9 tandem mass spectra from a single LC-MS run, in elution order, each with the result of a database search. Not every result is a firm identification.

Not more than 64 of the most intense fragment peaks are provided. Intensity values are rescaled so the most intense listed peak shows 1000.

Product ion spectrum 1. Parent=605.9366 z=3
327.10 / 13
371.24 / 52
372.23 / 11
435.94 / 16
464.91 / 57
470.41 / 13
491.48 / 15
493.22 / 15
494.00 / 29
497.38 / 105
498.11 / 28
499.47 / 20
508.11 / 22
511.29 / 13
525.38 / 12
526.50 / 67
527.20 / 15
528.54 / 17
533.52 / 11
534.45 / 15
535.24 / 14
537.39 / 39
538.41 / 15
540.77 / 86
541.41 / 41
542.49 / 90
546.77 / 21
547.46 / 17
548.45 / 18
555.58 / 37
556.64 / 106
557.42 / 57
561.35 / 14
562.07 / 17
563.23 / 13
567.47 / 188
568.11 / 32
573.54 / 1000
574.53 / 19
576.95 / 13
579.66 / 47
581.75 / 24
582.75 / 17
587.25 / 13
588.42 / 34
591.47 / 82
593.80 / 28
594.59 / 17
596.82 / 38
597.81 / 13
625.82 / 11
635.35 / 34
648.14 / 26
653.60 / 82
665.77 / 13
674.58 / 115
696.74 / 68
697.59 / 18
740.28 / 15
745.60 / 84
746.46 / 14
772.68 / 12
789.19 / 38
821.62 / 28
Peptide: [-17.0265]-QQSPSPIRHS[+79.9663]PS[+79.9663]PVR 98%
Protein's organism: Mus musculus
Residues the ladder does not order: Q1-S3, P4-S5, P6-S10, P11-S12, P13-R15
Peak identities: 371.24 = y(3); 372.23 = y(3) 13C; 497.38 = y(12)(3+); 537.39 = y(5)-H3PO4; 538.41 = y(5)-H3PO4 13C; 542.49 = b(10)-H3PO4(2+); 573.54 = precursor-H3PO4(3+); 591.47 = b(10)(2+); 635.35 = y(5); 653.60 = y(10)(2+); 674.58 = b(12)-H3PO4(2+); 745.60 = y(12)(2+)

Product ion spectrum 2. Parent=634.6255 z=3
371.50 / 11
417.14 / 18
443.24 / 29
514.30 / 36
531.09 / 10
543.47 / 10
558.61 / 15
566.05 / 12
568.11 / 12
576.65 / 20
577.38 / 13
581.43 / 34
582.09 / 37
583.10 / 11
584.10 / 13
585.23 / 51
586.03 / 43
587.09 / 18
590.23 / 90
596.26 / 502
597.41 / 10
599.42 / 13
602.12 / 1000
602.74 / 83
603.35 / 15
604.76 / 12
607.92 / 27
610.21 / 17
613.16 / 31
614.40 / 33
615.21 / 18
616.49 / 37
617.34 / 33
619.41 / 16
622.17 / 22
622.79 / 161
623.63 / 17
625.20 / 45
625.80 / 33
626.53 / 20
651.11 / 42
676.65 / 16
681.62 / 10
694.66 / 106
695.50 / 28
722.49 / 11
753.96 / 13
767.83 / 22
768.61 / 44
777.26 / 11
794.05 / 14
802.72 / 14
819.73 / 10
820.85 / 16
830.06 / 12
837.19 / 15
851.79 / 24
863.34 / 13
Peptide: no peptide assigned

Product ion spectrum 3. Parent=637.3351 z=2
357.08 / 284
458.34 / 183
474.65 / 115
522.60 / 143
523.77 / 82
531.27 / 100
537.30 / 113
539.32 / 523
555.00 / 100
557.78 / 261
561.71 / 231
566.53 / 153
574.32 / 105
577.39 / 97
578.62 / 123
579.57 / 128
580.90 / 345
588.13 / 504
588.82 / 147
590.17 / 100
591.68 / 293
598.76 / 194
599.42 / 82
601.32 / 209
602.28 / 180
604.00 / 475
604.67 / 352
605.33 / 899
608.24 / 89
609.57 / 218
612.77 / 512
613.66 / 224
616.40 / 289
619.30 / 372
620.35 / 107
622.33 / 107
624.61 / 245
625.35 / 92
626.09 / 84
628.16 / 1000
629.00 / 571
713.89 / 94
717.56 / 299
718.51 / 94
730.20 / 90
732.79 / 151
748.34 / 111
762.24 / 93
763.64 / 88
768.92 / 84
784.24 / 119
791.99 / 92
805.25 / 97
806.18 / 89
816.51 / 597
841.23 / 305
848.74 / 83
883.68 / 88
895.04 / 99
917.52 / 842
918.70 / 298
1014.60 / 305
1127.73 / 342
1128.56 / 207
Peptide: [+42.0106]-ASGVTVNDEVIK 80%
Peak identities: 458.34 = b(5); 539.32 = b(6)-H2O; 580.90 = y(11)(2+); 628.16 = precursor-H2O(2+); 717.56 = y(6); 718.51 = y(6) 13C; 816.51 = y(7); 917.52 = y(8); 918.70 = y(8) 13C; 1014.60 = b(10); 1127.73 = b(11); 1128.56 = b(11) 13C

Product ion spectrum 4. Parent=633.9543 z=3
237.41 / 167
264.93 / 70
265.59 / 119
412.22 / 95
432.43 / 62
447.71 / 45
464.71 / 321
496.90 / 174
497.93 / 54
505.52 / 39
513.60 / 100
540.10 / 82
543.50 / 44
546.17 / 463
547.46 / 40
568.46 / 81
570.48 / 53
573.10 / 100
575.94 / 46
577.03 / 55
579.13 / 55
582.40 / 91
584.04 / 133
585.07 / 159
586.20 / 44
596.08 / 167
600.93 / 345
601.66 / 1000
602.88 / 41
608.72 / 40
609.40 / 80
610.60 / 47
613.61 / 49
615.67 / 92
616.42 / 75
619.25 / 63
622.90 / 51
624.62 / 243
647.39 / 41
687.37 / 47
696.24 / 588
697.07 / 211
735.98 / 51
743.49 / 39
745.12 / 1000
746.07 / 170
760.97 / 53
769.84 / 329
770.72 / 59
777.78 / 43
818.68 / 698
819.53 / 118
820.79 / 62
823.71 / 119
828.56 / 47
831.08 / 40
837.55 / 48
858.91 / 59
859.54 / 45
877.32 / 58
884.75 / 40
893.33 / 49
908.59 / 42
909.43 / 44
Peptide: TYFPHFDVSHGS[+79.9663]AQVK 35%; TYFPHFDVS[+79.9663]HGSAQVK 10%
Peak identities, taking the likeliest candidate: 412.22 = b(3); 464.71 = y(12)(3+); 496.90 = y(9)(2+); 546.17 = y(14)(3+); 601.66 = precursor-H3PO4(3+); 647.39 = y(12)-H3PO4(2+); 696.24 = y(12)(2+); 745.12 = y(13)(2+); 818.68 = y(14)(2+); 828.56 = b(15)-H3PO4(2+); 877.32 = b(15)(2+); 893.33 = y(8); 908.59 = b(7)

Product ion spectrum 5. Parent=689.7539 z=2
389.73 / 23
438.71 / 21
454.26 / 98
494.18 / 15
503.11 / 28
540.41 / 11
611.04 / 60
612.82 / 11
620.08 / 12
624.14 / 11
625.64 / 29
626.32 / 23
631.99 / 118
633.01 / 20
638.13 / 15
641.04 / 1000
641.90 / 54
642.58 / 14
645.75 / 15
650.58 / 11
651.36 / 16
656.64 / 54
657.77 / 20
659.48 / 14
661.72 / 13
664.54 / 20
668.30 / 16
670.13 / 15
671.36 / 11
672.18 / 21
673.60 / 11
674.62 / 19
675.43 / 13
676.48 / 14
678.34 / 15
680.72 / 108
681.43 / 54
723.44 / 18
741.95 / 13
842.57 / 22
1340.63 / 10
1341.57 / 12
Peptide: unknown

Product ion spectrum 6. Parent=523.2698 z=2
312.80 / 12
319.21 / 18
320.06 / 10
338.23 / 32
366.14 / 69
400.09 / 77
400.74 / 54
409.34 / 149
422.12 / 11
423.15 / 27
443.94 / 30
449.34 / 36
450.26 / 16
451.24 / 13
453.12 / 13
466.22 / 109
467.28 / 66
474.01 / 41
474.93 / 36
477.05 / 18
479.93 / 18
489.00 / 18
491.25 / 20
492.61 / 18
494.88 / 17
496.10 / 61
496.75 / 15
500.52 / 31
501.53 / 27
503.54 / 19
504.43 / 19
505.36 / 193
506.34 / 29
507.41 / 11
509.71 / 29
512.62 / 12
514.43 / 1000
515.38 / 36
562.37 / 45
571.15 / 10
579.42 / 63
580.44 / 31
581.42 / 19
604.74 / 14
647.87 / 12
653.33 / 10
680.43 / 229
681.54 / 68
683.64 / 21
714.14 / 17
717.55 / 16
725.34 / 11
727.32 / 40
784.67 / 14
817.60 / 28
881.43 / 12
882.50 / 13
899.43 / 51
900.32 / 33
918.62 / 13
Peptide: unidentified

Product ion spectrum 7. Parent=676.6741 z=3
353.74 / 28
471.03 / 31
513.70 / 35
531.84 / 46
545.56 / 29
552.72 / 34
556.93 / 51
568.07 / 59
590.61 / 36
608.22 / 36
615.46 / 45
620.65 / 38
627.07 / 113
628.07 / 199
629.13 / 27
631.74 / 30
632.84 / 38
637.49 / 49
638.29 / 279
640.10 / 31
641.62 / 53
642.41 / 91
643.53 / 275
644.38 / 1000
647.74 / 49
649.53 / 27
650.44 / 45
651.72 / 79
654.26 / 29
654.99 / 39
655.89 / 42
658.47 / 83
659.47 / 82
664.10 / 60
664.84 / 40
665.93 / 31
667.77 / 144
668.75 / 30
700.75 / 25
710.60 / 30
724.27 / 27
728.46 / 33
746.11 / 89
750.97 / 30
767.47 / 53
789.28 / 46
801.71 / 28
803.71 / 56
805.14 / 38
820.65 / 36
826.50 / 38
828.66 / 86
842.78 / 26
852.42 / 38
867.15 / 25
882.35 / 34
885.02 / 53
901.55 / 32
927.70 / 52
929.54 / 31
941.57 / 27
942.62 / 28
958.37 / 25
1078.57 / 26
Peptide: no confident match

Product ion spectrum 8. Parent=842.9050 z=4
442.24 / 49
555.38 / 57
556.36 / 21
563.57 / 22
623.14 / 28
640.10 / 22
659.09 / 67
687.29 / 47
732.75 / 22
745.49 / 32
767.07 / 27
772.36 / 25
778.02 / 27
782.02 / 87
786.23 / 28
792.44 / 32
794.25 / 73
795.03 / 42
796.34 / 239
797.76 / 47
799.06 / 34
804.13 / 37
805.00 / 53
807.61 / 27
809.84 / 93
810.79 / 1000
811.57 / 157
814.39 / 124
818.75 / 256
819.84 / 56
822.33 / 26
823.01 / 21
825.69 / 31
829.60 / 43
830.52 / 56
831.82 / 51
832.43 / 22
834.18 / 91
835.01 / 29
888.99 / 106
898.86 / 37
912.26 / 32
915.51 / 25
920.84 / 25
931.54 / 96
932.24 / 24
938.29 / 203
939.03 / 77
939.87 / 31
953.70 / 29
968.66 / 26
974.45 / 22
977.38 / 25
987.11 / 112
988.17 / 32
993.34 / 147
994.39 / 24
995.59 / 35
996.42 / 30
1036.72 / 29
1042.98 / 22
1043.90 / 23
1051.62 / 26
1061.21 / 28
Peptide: no confident match

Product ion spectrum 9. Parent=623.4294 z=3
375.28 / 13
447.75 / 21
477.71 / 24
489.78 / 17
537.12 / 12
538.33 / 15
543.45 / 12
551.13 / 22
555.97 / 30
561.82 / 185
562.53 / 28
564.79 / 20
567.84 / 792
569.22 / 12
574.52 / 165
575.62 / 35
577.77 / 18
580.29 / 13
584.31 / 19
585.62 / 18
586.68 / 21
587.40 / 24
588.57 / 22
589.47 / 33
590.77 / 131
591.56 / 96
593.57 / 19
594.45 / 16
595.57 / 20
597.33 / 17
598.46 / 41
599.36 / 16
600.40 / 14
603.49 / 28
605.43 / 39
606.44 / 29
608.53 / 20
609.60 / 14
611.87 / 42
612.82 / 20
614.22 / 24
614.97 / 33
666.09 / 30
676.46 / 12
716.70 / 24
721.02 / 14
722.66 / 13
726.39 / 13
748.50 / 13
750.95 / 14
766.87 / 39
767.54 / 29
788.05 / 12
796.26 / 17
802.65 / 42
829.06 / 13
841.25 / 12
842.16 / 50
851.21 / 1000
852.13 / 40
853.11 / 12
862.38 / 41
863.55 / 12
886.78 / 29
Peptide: none found

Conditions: The sample was prepared from Mus musculus. The study asks how aging changes the heart proteome and phosphoproteome in mice, and whether the mitochondria-targeted peptide elamipretide (SS-31) reverses these changes. Hearts from young mice, old mice, and old mice treated with elamipretide for 8 weeks were analysed by label-free shotgun proteomics. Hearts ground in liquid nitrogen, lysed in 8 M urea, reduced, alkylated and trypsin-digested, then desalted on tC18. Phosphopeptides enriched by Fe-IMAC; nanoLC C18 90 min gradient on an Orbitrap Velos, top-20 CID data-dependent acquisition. Proteolysis: trypsin. Ion dissociation was performed by CID. Expect fragment mass errors of up to 0.5 m/z.